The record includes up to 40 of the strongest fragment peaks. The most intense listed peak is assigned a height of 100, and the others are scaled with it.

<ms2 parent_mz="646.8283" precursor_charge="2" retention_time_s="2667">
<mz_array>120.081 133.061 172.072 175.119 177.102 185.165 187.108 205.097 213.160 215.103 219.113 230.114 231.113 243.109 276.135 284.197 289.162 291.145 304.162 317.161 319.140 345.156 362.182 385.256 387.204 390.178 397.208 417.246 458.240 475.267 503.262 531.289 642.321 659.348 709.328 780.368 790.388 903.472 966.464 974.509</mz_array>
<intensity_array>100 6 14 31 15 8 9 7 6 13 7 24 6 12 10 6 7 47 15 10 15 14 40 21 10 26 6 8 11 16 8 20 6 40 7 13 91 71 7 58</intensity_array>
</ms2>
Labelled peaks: y1 = 175.119, y2 = 304.162, y3 = 417.246, y4 = 531.289, y5 = 659.348, y6 = 790.388, y7 = 903.472, y8 = 974.509, b3 = 172.072, b4 = 319.140, b5 = 390.178, b6 = 503.262, y5-NH3 = 642.321, a4 = 291.145, a5 = 362.182, a6 = 475.267, internal-GF-CO = 177.102, internal-GF = 205.097, internal-FA = 219.113, internal-QN = 243.109, internal-GFA = 276.135, immonium F = 120.081
Match: GGGFALMQNIER
Certainty: very strong, 99%
Modified residues: none
Chemical formula: C55H89N17O17S
Error: +6.0 ppm
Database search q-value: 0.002
Precursor neutral mass: 1291.642 Da

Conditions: Sample details: organism: Panopea generosa; material: gonad. Proteolytic enzyme: trypsin. The measurements used Q Exactive as the mass spectrometer and HCD for fragmentation.